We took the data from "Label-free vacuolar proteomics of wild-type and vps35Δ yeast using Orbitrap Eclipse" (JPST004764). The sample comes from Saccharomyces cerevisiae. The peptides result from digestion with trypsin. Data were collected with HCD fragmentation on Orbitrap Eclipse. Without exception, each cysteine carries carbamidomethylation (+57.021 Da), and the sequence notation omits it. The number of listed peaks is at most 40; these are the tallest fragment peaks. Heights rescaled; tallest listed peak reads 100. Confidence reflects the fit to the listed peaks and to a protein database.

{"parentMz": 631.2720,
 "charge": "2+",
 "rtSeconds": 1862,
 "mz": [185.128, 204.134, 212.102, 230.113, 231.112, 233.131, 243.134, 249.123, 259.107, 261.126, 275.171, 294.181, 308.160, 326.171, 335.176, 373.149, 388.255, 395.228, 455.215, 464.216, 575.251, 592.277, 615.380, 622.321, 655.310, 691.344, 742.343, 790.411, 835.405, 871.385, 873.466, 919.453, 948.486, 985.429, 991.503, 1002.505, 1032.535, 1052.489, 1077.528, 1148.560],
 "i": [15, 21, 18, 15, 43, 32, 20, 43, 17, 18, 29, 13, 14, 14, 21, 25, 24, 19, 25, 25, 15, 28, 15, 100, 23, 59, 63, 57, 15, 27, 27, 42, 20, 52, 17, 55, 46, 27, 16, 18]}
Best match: EFNESMETFK
P(correct): 0.99
Modifications: none | Share of listed intensity explained: 24% | Backbone bonds with an ion: 6 of 9 | Protein's organism: Saccharomyces cerevisiae | Measured neutral mass: 1260.529 Da
Fragment ions:
- 742.343: y6
- 985.429: y8
- 249.123: a2
- 871.385: y7
- 373.149: b3-H2O
- 655.310: y5
- 395.228: y3
- 259.107: b2-H2O
- 294.181: y2
Further peaks fit a co-eluting peptide: IAELEEEISTK, 2+, precursor 631.33. Ions: b2 185.128, y7 835.405, y8 948.486, y9 1077.528, y10 1148.560